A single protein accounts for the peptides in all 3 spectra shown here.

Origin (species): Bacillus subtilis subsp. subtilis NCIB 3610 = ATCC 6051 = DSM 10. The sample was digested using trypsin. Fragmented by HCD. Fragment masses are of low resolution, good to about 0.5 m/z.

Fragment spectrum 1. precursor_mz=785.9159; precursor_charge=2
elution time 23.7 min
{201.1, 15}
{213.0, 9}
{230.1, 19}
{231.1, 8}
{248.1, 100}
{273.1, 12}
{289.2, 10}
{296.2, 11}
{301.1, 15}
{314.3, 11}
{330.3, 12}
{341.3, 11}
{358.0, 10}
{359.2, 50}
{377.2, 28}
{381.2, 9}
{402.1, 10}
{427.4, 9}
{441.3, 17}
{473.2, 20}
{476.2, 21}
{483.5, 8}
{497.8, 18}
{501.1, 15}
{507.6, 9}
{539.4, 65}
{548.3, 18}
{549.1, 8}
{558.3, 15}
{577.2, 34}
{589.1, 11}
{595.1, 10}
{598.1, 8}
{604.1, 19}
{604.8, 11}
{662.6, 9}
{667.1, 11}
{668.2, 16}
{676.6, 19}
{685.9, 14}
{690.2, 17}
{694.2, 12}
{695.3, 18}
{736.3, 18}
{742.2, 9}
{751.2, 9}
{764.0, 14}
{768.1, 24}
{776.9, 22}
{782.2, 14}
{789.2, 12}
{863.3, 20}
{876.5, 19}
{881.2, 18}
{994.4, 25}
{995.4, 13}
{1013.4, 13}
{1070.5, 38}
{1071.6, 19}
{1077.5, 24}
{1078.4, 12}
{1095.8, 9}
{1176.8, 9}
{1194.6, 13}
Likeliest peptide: VTYHGHSVITVETK, 0.99
Labelled peaks: b2 at 201.1, y2-H2O at 230.1, y2 at 248.1, y3-H2O at 359.2, y3 at 377.2, a4 at 473.2, y4 at 476.2, b4 at 501.1, b10-H2O^2 at 539.4, b5 at 558.3, y5 at 577.2, y12^2 at 685.9, b6 at 695.3, y13^2 at 736.3, prec-H2O^2 at 776.9, b8-H2O at 863.3, y8 at 876.5, b9 at 994.4, y9 at 1013.4, y10 at 1070.5, y10 13C at 1071.6, b10-H2O at 1077.5, b10-H2O 13C at 1078.4, b11 at 1194.6

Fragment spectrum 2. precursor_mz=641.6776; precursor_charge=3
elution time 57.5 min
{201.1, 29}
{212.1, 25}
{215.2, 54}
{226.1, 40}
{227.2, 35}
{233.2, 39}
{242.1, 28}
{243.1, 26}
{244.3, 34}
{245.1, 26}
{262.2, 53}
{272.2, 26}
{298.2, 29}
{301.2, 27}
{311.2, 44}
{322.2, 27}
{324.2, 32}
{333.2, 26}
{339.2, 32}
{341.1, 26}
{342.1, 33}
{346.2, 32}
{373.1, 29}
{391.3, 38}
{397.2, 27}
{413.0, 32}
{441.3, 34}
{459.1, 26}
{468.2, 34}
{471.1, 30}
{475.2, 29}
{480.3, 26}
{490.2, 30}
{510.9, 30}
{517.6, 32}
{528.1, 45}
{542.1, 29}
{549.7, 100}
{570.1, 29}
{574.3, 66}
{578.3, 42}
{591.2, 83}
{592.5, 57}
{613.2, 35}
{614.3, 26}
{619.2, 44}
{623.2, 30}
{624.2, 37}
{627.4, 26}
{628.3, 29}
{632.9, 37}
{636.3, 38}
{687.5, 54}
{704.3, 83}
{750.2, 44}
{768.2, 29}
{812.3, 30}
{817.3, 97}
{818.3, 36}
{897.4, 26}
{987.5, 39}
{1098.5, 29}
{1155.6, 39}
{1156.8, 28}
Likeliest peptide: TITYTGMPAGILLTVEDK, 0.99
Labelled peaks: b2 at 215.2, y2 at 262.2, b3-H2O at 298.2, y3-H2O at 373.1, y3 at 391.3, y4 at 490.2, y11^2 at 578.3, y5 at 591.2, y6 at 704.3, b7 at 768.2, y7 at 817.3, y7 13C at 818.3, y9 at 987.5, y11 at 1155.6

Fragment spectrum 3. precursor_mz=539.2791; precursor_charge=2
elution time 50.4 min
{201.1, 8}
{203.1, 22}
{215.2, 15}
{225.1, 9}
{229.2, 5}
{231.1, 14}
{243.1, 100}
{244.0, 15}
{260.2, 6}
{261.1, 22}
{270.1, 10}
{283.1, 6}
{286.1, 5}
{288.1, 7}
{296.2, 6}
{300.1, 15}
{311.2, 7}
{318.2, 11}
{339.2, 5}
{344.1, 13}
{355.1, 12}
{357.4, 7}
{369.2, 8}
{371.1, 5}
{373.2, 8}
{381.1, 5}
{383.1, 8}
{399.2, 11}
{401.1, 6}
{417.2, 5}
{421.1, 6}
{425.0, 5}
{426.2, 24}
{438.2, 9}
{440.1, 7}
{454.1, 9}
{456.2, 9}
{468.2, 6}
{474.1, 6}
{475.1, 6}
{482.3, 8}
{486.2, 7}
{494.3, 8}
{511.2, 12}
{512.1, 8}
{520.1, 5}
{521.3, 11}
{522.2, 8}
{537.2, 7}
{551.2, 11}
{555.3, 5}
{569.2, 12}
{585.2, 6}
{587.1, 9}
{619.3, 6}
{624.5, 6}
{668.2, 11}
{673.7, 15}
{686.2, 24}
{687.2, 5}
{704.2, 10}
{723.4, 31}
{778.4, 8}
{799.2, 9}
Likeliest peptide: VMSVGETIEL, 0.99
Labelled peaks: a2 at 203.1, b2 at 231.1, y2-H2O at 243.1, y2 at 261.1, b3-H2O at 300.1, b3 at 318.2, b4-H2O at 399.2, b4 at 417.2, b5-H2O at 456.2, b5 at 474.1, b7-H2O at 686.2, b7-H2O 13C at 687.2, b7 at 704.2

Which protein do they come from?
UPF0173 metal-dependent hydrolase YtkL (ytkL, Q795U4).

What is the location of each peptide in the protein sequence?
VTYHGHSVITVETK (3-16), TITYTGMPAGILLTVEDK (119-136), VMSVGETIEL (218-227).

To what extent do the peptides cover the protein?
42 out of 227 residues (19%).